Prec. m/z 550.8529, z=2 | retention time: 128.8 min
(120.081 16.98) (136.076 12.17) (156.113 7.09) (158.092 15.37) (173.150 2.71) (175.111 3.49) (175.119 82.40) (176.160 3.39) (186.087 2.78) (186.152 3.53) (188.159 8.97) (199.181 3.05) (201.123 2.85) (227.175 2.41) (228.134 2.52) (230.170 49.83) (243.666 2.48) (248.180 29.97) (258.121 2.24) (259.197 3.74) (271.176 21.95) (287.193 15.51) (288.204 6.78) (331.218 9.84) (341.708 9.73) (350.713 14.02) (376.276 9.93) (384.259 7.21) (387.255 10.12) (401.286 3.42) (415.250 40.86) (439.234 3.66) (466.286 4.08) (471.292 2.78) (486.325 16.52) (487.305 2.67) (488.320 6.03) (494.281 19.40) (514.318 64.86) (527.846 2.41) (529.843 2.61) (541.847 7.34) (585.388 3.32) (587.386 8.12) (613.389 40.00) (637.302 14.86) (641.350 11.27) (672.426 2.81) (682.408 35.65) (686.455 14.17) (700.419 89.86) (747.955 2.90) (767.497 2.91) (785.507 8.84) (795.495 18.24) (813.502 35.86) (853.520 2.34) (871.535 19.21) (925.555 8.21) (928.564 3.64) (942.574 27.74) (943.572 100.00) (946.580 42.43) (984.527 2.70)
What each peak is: 175.119 = y_1+; 288.204 = y_2+; 401.286 = y_3+; 488.320 = y_4+; 587.386 = y_5+; 686.455 = y_6+; 287.193 = b_1+; 415.250 = b_2+; 514.318 = b_3+; 613.389 = b_4+; 700.419 = b_5+; 813.502 = b_6+; 158.092 = y_1-NH3+; 271.176 = y_2-NH3+; 384.259 = y_3-NH3+; 471.292 = y_4-NH3+; 682.408 = b_5-H2O+; 795.495 = b_6-H2O+; 259.197 = a_1+; 387.255 = a_2+; 486.325 = a_3+; 585.388 = a_4+; 672.426 = a_5+; 785.507 = a_6+; 541.847 = precursor-H2O++; 199.181 = internal LI-CO; 201.123 = internal SL; 227.175 = internal LI; 228.134 = internal QV; 230.170 = intact tag
Hits:
* [TMT6plex]-GQVVSLIR (0.99)
Modifications: a TMT 6/10/11-plex tag on the N-terminus; Bonds covered: 7 of 7; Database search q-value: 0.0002; Precursor neutral mass: 1099.691 Da; Order taken from the database: none

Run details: The biological material was derived from Homo sapiens. Recorded for this sample: material: lung tissue; clinical group: never-smoker lung adenocarcinoma without EGFR or ALK alteration; extract: tryptic peptides, high-pH reversed-phase fraction, global proteome; fraction: 10. Protease used: trypsin. Acquisition details: instrument Q Exactive, fragmentation HCD.